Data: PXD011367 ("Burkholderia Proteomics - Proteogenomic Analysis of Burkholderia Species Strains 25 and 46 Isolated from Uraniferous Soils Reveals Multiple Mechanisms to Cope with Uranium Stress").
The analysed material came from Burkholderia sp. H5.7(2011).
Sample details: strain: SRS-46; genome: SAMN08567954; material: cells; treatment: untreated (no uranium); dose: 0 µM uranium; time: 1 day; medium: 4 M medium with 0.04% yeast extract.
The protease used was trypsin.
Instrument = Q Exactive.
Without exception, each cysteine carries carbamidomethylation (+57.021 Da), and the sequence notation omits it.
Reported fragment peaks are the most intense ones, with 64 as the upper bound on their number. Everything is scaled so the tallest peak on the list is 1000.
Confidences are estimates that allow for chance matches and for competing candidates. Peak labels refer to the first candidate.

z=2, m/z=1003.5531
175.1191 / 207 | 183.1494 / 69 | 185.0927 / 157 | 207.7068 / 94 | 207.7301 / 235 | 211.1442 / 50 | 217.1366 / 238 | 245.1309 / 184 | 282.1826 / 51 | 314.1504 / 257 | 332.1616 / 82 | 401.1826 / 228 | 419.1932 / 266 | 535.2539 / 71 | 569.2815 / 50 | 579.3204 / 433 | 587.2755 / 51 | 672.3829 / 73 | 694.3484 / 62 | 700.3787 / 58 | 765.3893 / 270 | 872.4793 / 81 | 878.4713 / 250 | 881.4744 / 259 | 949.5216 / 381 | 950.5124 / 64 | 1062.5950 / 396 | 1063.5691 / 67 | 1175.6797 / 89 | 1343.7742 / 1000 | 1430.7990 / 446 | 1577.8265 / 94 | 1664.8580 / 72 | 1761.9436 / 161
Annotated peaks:
175.1191 → y1
579.3204 → y5
694.3484 → y6
765.3893 → y7
878.4713 → y8
949.5216 → y9
1062.5950 → y10
1175.6797 → y11
1343.7742 → y13
672.3829 → y13++
1430.7990 → y14
1761.9436 → y17
881.4744 → y17++
245.1309 → b2
872.4793 → y17-H2O++
217.1366 → a2
183.1494 → int. LP-CO
185.0927 → int. PS
211.1442 → int. LP
282.1826 → int. PAL
314.1504 → int. PSF-H2O
332.1616 → int. PSF
419.1932 → int. PSFS
Peptide: MLPSFSPALLALADGTVFR (prob. 98%)
Modified residues: none
Molecular formula: C93H148N22O25S
Theoretical neutral mass: 2005.0707 Da
Precursor error: +10.5 ppm
Cleavages seen: 11 of 18
Measured neutral mass: 2005.092 Da